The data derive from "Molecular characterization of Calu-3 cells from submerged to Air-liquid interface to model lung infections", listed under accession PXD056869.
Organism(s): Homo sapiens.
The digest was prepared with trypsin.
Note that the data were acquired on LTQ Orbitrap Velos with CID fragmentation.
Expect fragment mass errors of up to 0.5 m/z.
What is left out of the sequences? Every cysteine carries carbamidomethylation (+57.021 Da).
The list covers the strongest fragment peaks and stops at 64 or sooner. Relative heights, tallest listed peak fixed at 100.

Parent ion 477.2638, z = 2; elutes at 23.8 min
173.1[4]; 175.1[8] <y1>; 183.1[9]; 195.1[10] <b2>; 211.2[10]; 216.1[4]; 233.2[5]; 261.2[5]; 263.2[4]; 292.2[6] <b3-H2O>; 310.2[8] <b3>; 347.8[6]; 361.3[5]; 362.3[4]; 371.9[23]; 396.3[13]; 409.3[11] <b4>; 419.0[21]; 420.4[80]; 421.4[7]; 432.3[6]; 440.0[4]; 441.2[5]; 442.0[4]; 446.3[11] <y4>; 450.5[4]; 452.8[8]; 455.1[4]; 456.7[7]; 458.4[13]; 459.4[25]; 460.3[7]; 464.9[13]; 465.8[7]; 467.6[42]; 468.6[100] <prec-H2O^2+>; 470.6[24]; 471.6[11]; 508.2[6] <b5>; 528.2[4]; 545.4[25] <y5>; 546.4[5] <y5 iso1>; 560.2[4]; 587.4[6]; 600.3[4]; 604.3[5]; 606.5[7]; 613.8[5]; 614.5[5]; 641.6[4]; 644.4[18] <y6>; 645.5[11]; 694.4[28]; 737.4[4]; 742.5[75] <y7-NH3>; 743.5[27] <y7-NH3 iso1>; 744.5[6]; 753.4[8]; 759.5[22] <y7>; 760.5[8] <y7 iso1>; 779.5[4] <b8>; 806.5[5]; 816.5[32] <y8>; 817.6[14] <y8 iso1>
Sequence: HGDVVSAIR, firm
Mods: none | Elemental formula: C40H68N14O13 | Theoretical neutral mass: 952.5090 Da | Precursor mass error: +4.2 ppm | Bond coverage: 6 of 8 | Source protein: Na(+)/H(+) exchange regulatory cofactor NHE-RF1 (NHERF1, O14745) | Location: 212-220 | Organism: Homo sapiens | Specificity: one end was not made by the enzyme